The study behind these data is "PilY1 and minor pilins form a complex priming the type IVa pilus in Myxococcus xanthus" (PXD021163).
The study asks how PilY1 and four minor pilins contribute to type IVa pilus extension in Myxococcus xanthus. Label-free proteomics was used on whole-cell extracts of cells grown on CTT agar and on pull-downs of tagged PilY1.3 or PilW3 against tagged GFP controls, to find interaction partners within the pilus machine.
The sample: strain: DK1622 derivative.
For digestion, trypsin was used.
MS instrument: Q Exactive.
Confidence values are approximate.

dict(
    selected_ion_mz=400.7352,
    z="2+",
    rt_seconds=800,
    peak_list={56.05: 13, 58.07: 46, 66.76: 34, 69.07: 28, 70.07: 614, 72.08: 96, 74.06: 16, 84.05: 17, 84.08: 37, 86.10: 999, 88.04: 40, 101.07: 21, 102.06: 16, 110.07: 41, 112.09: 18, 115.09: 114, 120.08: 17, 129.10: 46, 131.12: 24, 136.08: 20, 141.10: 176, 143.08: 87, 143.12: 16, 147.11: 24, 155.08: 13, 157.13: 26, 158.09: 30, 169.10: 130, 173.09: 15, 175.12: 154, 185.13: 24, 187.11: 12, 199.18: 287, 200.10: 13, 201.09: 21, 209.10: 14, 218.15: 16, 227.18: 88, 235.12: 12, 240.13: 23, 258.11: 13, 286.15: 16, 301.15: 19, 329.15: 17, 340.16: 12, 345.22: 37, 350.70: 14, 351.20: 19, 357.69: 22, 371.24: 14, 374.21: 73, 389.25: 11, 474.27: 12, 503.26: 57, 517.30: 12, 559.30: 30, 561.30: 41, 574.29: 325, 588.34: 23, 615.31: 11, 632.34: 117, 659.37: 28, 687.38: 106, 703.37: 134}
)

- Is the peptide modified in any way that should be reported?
  No, none to report.

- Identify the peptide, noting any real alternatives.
  #1 ILAEAQR | probable

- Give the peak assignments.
  y1+: 175.12
y3+: 374.21
y4+: 503.26
y5+: 574.29
y6+: 687.38
b2+: 227.18
y1-NH3+: 158.09
y2-NH3+: 286.15
a2+: 199.18
internal LA-CO: 157.13
internal AE-CO: 173.09
internal LA: 185.13
internal AQ: 200.10
internal AE: 201.09
internal EAQ: 329.15
immonium E-H2O: 84.05
immonium L/I: 86.10
immonium Q: 101.07
immonium E: 102.06
immonium R-NH3: 112.09